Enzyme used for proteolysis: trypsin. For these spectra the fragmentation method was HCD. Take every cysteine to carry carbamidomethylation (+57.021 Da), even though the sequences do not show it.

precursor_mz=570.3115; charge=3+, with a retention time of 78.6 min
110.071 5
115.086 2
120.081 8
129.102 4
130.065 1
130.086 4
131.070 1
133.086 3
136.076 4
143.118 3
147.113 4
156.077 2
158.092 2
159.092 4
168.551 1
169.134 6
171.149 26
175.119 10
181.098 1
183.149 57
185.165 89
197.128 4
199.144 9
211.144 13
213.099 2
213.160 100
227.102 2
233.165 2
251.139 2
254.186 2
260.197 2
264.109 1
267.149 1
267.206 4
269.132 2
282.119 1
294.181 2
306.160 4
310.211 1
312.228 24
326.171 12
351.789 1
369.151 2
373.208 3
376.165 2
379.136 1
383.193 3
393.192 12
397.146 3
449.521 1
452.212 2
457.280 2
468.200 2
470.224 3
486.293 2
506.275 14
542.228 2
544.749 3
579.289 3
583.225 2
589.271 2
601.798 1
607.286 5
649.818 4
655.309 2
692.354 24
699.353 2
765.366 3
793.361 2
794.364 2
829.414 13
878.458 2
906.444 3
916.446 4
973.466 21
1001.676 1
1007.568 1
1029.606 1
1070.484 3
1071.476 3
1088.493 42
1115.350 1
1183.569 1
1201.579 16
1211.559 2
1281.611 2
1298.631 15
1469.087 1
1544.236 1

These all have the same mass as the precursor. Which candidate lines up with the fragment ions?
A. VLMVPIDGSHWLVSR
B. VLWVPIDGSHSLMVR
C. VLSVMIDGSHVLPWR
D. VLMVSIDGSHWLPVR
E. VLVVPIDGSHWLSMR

Answer: E (VLVVPIDGSHWLSMR).

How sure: 0.99
Explained peaks: 213.160 (b2), 185.165 (a2), 183.149 (internal PI-CO), 1088.493 (y9), 171.149 (internal VV-CO), 692.354 (y5), 312.228 (b3), 973.466 (y8), 1201.579 (y10), 1298.631 (y11), 506.275 (y4), 211.144 (internal PI), 829.414 (y6), 326.171 (internal PID), 393.192 (y3), 175.119 (y1), 199.144 (internal VV), 169.134 (internal VP-CO), 110.071 (Imm-H), 607.286 (internal PIDGSH), 916.446 (y7), 306.160 (y2), 197.128 (internal VP), 159.092 (Imm-W), 649.818 (y11²⁺), 397.146 (internal DGSH), 1071.476 (y9-NH3), 1070.484 (y9-H2O), 544.749 (y9²⁺), 470.224 (internal PIDGS), 383.193 (internal PIDG), 376.165 (y3-NH3), 468.200 (internal GSHW), 699.353 (y12²⁺), 158.092 (y1-NH3), 1281.611 (y11-NH3), 310.211 (internal VPI), 264.109 (internal GSH-H2O), 1183.569 (y10-H2O), 282.119 (internal GSH)